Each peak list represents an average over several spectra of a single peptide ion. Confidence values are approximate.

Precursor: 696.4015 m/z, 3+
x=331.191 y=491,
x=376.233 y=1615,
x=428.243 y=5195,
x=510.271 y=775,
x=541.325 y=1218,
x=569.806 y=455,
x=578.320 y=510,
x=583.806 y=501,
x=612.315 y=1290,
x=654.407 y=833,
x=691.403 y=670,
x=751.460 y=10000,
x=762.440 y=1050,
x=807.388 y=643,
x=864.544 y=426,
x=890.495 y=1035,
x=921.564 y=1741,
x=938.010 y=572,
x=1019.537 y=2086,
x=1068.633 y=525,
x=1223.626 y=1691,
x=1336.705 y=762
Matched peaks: 331.19: y3 +PSK | 428.24: y4 +P | 541.33: y5 +L | 654.41: y6 +L | 751.46: y7 +P | 376.23: y7²⁺ | 864.54: y8 +L | 921.56: y9 +G | 1068.63: y10 +F | 938.01: y17²⁺ | 578.32: b5 | 691.40: b6 +L | 762.44: b7 +A | 890.50: b8 +Q | 1019.54: b9 +E | 510.27: b9²⁺ | 583.81: b10²⁺ +F | 1223.63: b11 +G | 612.32: b11²⁺ | 1336.71: b12 +L
Assignment: LVIDHLAQEFGLPLLPPSK
How sure: very high
Calculated monoisotopic mass: 2086.1827 Da
Explained intensity: 97%

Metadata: Sampled organism(s): Zea mays. The spectra were recorded with CID fragmentation.